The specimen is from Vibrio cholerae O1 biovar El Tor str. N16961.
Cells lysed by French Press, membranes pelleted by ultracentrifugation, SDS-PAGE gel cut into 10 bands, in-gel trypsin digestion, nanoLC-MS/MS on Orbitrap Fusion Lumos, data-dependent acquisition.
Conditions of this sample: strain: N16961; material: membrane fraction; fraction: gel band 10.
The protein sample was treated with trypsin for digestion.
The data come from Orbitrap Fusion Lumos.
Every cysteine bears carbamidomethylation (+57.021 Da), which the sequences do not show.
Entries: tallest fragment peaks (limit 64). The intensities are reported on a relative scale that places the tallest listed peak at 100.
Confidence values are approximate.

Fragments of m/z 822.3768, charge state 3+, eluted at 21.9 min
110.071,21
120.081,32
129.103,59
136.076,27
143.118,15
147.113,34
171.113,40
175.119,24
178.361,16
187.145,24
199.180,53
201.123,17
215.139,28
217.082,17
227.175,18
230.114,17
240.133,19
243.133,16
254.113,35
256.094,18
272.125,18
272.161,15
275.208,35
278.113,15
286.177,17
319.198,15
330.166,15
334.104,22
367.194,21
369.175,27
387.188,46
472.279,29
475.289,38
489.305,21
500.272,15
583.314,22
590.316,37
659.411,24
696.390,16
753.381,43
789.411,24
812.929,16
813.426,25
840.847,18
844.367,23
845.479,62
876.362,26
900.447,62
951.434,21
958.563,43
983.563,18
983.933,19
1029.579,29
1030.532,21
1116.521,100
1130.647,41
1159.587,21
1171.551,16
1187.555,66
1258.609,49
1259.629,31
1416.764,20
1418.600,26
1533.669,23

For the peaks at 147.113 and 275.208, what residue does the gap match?
The interval measures 128.095 and matches lysine (K), residue mass 128.095.

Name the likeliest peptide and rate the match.
LGTDITLAM(+15.99)DCAASEFYDAEKK (0.99)

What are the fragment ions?
y9 (1116.521); y10 (1187.555); y7 (900.447); y1-H2O (129.103); y11 (1258.609); b4 (387.188); y6 (753.381); b2 (171.113); y4 (475.289); y5 (590.316); y2 (275.208); y1 (147.113); Imm-F (120.081); a5 (472.279); int(IT) (215.139); b4-H2O (369.175); Imm-Y (136.076); y15^2 (876.362); int(IT-CO) (187.145); y15-CH4SO^2 (844.367); y13 (1533.669); b6-H2O (583.314); int(AM(+15.99)D) (334.104); y14^2 (840.847); int(AAS) (230.114); int(TLA) (286.177); int(TD) (217.082); b7-H2O (696.390); int(TDI) (330.166); a2 (143.118); b3 (272.161); b5 (500.272)